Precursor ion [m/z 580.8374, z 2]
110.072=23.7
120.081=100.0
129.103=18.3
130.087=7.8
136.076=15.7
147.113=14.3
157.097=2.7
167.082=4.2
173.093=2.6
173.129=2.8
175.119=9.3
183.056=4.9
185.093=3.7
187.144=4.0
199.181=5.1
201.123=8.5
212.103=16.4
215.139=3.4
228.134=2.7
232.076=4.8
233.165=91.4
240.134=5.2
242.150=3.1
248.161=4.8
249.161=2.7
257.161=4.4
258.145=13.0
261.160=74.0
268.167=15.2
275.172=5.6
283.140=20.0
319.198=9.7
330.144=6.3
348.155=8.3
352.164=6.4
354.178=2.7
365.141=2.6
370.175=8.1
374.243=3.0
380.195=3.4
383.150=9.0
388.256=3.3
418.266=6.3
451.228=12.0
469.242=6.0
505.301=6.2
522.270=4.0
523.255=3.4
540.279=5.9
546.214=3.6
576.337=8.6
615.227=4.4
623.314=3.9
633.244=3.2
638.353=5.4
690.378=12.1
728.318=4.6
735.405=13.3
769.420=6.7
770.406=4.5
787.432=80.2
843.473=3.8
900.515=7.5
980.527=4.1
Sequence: FLIPNASVATK
Certainty: 0.99
Close rivals: -
Bonds covered: 9 of 10
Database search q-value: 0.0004
Measured neutral mass: 1159.660 Da
Fragment ions: 147.113 y1+, 248.161 y2+, 319.198 y3+, 418.266 y4+, 505.301 y5+, 576.337 y6+, 690.378 y7+, 787.432 y8+, 900.515 y9+, 261.160 b2+, 374.243 b3+, 129.103 y1-H2O+, 130.087 y1-NH3+, 769.420 y8-H2O+, 770.406 y8-NH3+, 233.165 a2+, 173.093 AT internal, 212.103 PN internal, 240.134 ASV-H2O internal, 258.145 ASV internal, 283.140 PNA internal, 370.175 PNAS internal, 469.242 PNASV internal, 540.279 PNASVA internal, 120.081 imm. F

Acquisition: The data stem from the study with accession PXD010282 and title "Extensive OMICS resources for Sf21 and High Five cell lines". Species in the dataset: Spodoptera frugiperda and Trichoplusia ni. Sample conditions: strain: Sf21; material: cells; extract: tryptic peptides, high pH reversed-phase prefractionated; method: MaxQuant Andromeda peak list, HCD FTMS. The digesting enzyme was trypsin. Note that fragments of known charge are reported as if singly charged.